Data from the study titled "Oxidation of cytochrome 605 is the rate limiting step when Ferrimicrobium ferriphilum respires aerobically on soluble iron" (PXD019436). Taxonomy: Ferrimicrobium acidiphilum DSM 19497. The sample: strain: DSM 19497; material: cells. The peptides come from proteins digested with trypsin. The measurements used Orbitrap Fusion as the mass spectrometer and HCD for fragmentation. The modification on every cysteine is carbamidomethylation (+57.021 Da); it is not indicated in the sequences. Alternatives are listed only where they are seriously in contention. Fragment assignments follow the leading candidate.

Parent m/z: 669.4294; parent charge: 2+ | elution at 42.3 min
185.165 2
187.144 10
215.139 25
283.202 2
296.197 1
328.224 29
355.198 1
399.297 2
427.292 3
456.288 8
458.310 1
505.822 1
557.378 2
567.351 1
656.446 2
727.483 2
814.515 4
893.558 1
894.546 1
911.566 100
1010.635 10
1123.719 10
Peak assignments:
458.310 y4
557.378 y5
656.446 y6
727.483 y7
814.515 y8
911.566 y9
456.288 y9²⁺
1010.635 y10
505.822 y10²⁺
1123.719 y11
215.139 b2
328.224 b3
427.292 b4
893.558 y9-H2O
894.546 y9-NH3
187.144 a2
399.297 a4
355.198 internal-VPSA
567.351 internal-PSAVVL
Ranking:
* TLLVPSAVVLLGR, probability 99%
Elemental formula: C62H112N16O16
Calculated mass: 1336.8442 Da
Protein match: Membrane transport protein mmpL8 (mmpL8, A0A0D8FY34)
Position in protein: 728-740